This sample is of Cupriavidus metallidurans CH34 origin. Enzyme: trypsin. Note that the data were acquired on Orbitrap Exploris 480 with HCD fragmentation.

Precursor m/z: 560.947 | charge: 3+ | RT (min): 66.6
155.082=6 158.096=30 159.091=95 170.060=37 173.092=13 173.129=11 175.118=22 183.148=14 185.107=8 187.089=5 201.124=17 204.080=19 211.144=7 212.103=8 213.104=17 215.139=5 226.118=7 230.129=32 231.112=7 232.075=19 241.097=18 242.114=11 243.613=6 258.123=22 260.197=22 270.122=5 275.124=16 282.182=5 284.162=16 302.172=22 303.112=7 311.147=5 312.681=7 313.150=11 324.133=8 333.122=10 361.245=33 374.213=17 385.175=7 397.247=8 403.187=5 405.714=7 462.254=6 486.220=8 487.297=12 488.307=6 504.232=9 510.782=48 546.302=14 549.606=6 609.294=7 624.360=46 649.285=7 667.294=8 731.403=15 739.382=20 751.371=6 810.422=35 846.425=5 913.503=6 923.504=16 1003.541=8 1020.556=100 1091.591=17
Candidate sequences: {"WATAC[+57.0215]APLADHLAQR": 0.99}
Elemental formula: C73H113N23O21S | Share of listed intensity explained: 59% | Cleavages seen: 10 of 14 | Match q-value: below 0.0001 | Protein match: DUF2891 domain-containing protein (Rmet_3160, Q1LIJ4) | Location: 139-153 | Species: Cupriavidus metallidurans | Order taken from the database: W1-A2, T3-C5, A13-Q14
Ion assignments: 155.082: internal AT-H2O; 159.091: Imm-W; 173.092: internal AT; 175.118: y1; 183.148: internal PL-CO; 204.080: internal AC[+57.0215]-CO; 211.144: internal PL; 230.129: a2; 232.075: internal AC[+57.0215]; 258.123: b2; 282.182: internal APL; 303.112: internal AC[+57.0215]A; 312.681: y5^2; 333.122: internal TAC[+57.0215]; 374.213: y3; 405.714: y7^2; 462.254: y8^2; 487.297: y4; 510.782: y9^2; 546.302: y10^2; 624.360: y5; 739.382: y6; 810.422: y7; 923.504: y8; 1020.556: y9; 1091.591: y10